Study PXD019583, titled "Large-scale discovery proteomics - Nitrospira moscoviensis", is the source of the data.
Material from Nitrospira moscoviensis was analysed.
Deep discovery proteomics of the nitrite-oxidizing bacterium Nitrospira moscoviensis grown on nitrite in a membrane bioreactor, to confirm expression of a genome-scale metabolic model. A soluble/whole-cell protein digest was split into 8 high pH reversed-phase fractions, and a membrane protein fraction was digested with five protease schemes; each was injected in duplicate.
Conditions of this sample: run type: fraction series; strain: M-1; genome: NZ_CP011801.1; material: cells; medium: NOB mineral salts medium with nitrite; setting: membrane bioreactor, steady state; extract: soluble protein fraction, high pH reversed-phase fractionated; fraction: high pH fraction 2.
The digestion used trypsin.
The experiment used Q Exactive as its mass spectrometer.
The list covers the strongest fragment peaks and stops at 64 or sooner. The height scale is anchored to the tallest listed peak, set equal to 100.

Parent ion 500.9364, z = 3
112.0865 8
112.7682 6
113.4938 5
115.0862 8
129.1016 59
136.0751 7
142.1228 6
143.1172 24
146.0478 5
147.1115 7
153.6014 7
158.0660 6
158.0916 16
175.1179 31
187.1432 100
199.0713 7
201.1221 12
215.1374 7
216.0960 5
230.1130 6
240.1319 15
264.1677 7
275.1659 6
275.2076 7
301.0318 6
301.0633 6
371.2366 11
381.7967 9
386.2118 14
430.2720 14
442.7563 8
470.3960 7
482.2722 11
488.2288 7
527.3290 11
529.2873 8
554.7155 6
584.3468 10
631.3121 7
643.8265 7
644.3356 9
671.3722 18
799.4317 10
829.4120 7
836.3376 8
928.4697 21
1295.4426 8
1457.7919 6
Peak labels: 112.0865 (imm. R-NH3); 158.0916 (y1-NH3); 175.1179 (y1); 187.1432 (a2); 215.1374 (b2); 216.0960 (internal QS); 264.1677 (y5(2+)); 430.2720 (y4); 488.2288 (internal TEKE); 527.3290 (y5); 584.3468 (y6); 643.8265 (y12(2+)); 671.3722 (y7); 799.4317 (y8); 928.4697 (y9)
Leading candidate: TITEKEQSGPGVVR (prob. 0.99)
Elemental formula: C63H109N19O23 | Theoretical neutral mass: 1499.7944 Da | Error: -4.7 ppm | Matched intensity: 46% | Bond coverage: 8 of 13 | From protein: 2-dehydropantoate 2-reductase (NITMOv2_2466, A0A0K2GDD7) | Location: 298-311 | Species: Nitrospira moscoviensis | Measured neutral mass: 1499.787 Da | Residues whose order the peaks leave open: T1-I2, T3-K5, G11-V13